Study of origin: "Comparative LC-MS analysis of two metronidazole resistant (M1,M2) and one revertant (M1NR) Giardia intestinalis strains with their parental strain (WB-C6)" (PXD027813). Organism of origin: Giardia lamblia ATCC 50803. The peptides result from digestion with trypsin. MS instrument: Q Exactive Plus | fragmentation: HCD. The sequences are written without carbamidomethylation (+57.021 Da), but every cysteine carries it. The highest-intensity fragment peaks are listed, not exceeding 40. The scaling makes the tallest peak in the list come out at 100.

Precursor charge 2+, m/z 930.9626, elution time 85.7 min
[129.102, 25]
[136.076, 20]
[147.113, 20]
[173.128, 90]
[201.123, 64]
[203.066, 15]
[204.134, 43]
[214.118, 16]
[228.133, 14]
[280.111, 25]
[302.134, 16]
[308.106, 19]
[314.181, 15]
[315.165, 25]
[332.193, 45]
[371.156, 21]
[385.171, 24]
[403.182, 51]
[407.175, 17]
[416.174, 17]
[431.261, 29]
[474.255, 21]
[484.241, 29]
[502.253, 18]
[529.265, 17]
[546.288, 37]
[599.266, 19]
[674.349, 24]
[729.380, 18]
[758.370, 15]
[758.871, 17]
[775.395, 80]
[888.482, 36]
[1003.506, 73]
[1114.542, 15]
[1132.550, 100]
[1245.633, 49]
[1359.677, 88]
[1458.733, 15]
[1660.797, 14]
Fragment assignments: 129.102 y(1)-H2O, 147.113 y(1), 173.128 a(2), 201.123 b(2), 203.066 internal SD, 204.134 y(2), 214.118 internal VN, 228.133 internal NL, 302.134 internal SDV, 314.181 y(3)-H2O, 315.165 y(3)-NH3, 332.193 y(3), 385.171 b(4)-H2O, 403.182 b(4), 431.261 y(4), 474.255 a(5), 484.241 b(5)-H2O, 502.253 b(5), 529.265 y(5)-NH3, 546.288 y(5), 599.266 b(6)-NH3, 674.349 y(6), 729.380 b(7), 758.370 y(7)-NH3, 775.395 y(7), 888.482 y(8), 1003.506 y(9), 1114.542 y(10)-H2O, 1132.550 y(10), 1245.633 y(11), 1359.677 y(12), 1458.733 y(13), 1660.797 y(15)
Hits:
1) SISDVNLEDITQDVQGK (prob. 99%)
Error: -0.3 ppm
Bonds covered: 14 of 16
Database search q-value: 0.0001
From protein: Heat shock protein 70 (GL50803_0017432, A8BD15)
Protein positions: 1136-1152
Species: Giardia intestinalis
Observed mass: 1859.911 Da
Order taken from the database: S1-I2, S3-D4